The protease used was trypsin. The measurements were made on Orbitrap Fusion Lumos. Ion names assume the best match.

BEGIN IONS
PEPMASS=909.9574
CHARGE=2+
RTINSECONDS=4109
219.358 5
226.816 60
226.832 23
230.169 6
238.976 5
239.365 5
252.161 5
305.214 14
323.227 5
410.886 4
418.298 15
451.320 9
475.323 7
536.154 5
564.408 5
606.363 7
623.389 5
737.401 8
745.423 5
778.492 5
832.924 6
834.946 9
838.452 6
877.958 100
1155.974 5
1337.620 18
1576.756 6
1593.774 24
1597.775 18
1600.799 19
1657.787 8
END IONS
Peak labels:
877.958,precursor-CH4SO++
1337.620,y13-CH4SO
418.298,b1
305.214,cleaved tag
737.401,b4
606.363,b3
475.323,b2
838.452,b5
Peptide matches: {"(tmtpro)-LGMMTTVSGVEM(ox)SR": 0.90}
Error: -0.4 ppm
Explained intensity: 41%
Backbone bonds with an ion: 5 of 13
Neutral mass: 1817.900 Da
Order not fixed by the main ion series: T6-R14